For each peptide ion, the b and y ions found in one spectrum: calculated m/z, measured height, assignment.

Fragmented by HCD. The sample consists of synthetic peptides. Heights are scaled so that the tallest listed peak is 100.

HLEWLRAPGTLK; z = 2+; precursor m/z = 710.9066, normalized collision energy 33
147.113 (26) "y1"
251.150 (100) "b2"
260.197 (10) "y2"
380.193 (15) "b3"
453.751 (2) "b7 2+"
502.277 (2) "b8 2+"
515.319 (18) "y5"
521.314 (3) "y9 2+"
530.788 (3) "b9 2+"
566.272 (5) "b4"
581.312 (20) "b10 2+"
585.835 (2) "y10 2+"
586.356 (8) "y6"
637.854 (18) "b11 2+"
642.377 (16) "y11 2+"
679.356 (10) "b5"
742.457 (13) "y7"
835.457 (9) "b6"
855.541 (14) "y8"
906.494 (8) "b7"
1041.620 (36) "y9"
1060.569 (4) "b9"
1161.616 (10) "b10"
1170.663 (96) "y10"
1274.700 (10) "b11"
1283.747 (35) "y11"

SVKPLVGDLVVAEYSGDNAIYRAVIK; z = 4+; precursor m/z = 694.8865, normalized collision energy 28
147.113 (6) "y1"
187.108 (5) "b2"
260.197 (9) "y2"
312.708 (1) "b6 2+"
315.203 (2) "b3"
359.265 (1) "y3"
398.732 (15) "b8 2+"
412.255 (1) "b4"
430.302 (1) "y4"
431.779 (1) "y7 2+"
436.242 (1) "y12 3+"
455.274 (27) "b9 2+"
490.596 (1) "y13 3+"
504.808 (20) "b10 2+"
524.319 (5) "y9 2+"
525.340 (4) "b5"
554.342 (6) "b11 2+"
557.290 (1) "y15 3+"
581.833 (2) "y10 2+"
586.404 (1) "y5"
589.861 (2) "b12 2+"
590.312 (5) "y16 3+"
610.343 (23) "y11 2+"
623.335 (1) "y17 3+"
624.408 (6) "b6"
653.859 (33) "y12 2+"
681.429 (1) "b7"
735.391 (54) "y13 2+"
749.467 (3) "y6"
779.430 (1) "b15 2+"
796.456 (34) "b8"
799.912 (59) "y14 2+"
821.448 (1) "y23 3+"
835.431 (100) "y15 2+"
862.551 (2) "y7"
864.146 (1) "y24 3+"
877.478 (1) "b25 3+"
884.965 (78) "y16 2+"
909.540 (38) "b9"
933.588 (1) "y8"
934.499 (13) "y17 2+"
991.041 (1) "y18 2+"
1008.609 (21) "b10"
1047.631 (2) "y9"
1077.066 (1) "y20 2+"
1107.677 (2) "b11"
1178.714 (1) "b12"
1219.679 (1) "y11"
1306.711 (1) "y12"
1307.757 (2) "b13"
1469.775 (1) "y13"

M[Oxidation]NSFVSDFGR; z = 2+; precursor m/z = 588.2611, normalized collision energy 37
175.119 (15) "y1"
232.140 (9) "y2"
262.086 (47) "b2"
349.118 (17) "b3"
379.209 (100) "y3"
494.236 (13) "y4"
496.186 (1) "b4"
581.268 (84) "y5"
680.336 (68) "y6"
827.405 (61) "y7"
914.437 (55) "y8"
1028.480 (15) "y9"

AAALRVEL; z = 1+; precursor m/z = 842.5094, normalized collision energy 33
143.081 (10) "b2"
214.119 (92) "b3"
327.203 (32) "b4"
360.213 (5) "y3"
483.304 (100) "b5"
516.314 (14) "y4"
582.372 (21) "b6"
629.398 (10) "y5"
700.435 (7) "y6"
711.415 (74) "b7"

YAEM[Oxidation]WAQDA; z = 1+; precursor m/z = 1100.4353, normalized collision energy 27
235.108 (11) "b2"
333.140 (19) "y3"
364.150 (35) "b3"
404.178 (9) "y4"
511.186 (94) "b4"
590.257 (40) "y5"
697.265 (82) "b5"
737.292 (17) "y6"
768.302 (100) "b6"
866.335 (7) "y7"
896.361 (43) "b7"
1011.388 (45) "b8"

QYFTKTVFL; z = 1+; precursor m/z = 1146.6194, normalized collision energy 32
292.129 (100) "b2"
439.198 (96) "b3"
540.245 (35) "b4"
607.381 (45) "y5"
769.388 (65) "b6"
868.456 (53) "b7"

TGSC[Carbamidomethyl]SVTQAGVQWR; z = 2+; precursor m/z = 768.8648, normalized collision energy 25
159.076 (2) "b2"
175.119 (11) "y1"
246.108 (2) "b3"
361.198 (17) "y2"
406.139 (7) "b4"
489.257 (34) "y3"
493.171 (6) "b5"
588.325 (9) "y4"
592.240 (14) "b6"
645.347 (57) "y5"
689.830 (8) "y12 2+"
693.287 (6) "b7"
716.384 (51) "y6"
718.341 (2) "y13 2+"
821.346 (8) "b8"
844.442 (35) "y7"
892.383 (14) "b9"
945.490 (100) "y8"
949.404 (3) "b10"
1044.558 (28) "y9"
1048.473 (12) "b11"
1131.591 (20) "y10"
1176.531 (5) "b12"
1291.621 (3) "y11"

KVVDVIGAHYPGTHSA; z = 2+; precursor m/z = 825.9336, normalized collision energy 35
177.087 (2) "y2"
228.171 (10) "b2"
314.146 (17) "y3"
327.239 (13) "b3"
415.194 (4) "y4"
435.199 (3) "y8 2+"
442.266 (16) "b4"
460.272 (2) "b9 2+"
472.215 (5) "y5"
499.228 (1) "y10 2+"
541.334 (11) "b5"
555.770 (2) "y11 2+"
569.268 (100) "y6"
654.419 (5) "b6"
711.440 (2) "b7"
712.352 (3) "y14 2+"
732.331 (24) "y7"
737.894 (2) "b14 2+"
782.477 (6) "b8"
869.390 (10) "y8"
919.536 (10) "b9"
940.427 (4) "y9"
997.449 (15) "y10"
1082.599 (11) "b10"
1110.533 (12) "y11"
1209.601 (6) "y12"
1324.628 (5) "y13"
1423.696 (4) "y14"

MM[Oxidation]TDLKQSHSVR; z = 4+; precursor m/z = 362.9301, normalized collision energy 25
175.119 (11) "y1"
181.113 (1) "y3 2+"
249.643 (7) "y4 2+"
274.187 (5) "y2"
279.083 (17) "b2"
281.159 (3) "y7 3+"
293.159 (5) "y5 2+"
318.854 (100) "y8 3+"
357.188 (15) "y6 2+"
361.219 (32) "y3"
380.131 (3) "b3"
390.879 (20) "y10 3+"
421.236 (45) "y7 2+"
439.891 (30) "y11 3+"
477.778 (14) "y8 2+"
495.158 (17) "b4"
498.278 (7) "y4"
535.291 (21) "y9 2+"
585.310 (12) "y5"
585.815 (9) "y10 2+"
608.242 (1) "b5"
713.369 (11) "y6"
841.464 (2) "y7"

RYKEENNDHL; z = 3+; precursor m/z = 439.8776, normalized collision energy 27
132.102 (27) "y1"
269.161 (26) "y2"
320.172 (21) "b2"
353.680 (13) "b5 2+"
448.267 (21) "b3"
498.231 (18) "y4"
525.236 (100) "b8 2+"
593.765 (57) "b9 2+"
612.274 (26) "y5"
741.316 (17) "y6"

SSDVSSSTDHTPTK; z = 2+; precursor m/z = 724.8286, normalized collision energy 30
147.113 (11) "y1"
290.098 (100) "b3"
345.213 (36) "y3"
389.167 (23) "b4"
476.199 (17) "b5"
530.749 (28) "y10 2+"
580.283 (23) "y11 2+"
637.797 (27) "y12 2+"
886.427 (17) "y8"
973.458 (48) "y9"
1060.491 (98) "y10"
1104.444 (19) "b11"
1274.586 (14) "y12"